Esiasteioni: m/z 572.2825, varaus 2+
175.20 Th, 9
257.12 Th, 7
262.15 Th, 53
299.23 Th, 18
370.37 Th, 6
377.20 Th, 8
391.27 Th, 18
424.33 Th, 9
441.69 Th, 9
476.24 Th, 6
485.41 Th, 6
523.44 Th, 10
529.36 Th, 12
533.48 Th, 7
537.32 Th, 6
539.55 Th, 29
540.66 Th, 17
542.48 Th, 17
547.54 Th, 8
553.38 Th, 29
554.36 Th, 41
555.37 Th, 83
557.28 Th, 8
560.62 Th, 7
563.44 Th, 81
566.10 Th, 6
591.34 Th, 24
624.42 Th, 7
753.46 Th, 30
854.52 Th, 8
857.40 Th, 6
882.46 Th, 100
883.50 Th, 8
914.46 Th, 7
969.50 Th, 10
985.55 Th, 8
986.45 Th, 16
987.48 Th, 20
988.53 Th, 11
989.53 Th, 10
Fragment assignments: y1 (175.20), y2 (262.15), y3 (391.27), b2 (424.33), b7++ (485.41), b3 (553.38), precursor-H2O++ (563.44), y5 (591.34), b4 (624.42), b5 (753.46), a6 (854.52), y7 (857.40), b6 (882.46), b6 iso1 (883.50), b7 (969.50)
Sequence: [TMT6plex]-GHEAEESR - 99%
Modified residues: a TMT 6/10/11-plex tag on the N-terminus | Elemental formula: C43[13C]4H75N14[15N]O18 | Bond coverage: 7 of 7 | Source protein: Oxysterol-binding protein 1 (OSBP, P22059) | Position in protein: 670-677 | Species: Homo sapiens | Neutral mass: 1142.550 Da | Stretches of unproven order: none

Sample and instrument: Sample from Homo sapiens. The peptides come from proteins digested with trypsin. Which instrument and fragmentation? Orbitrap Fusion Lumos and CID. Fragment masses are of low resolution, good to about 0.5 m/z.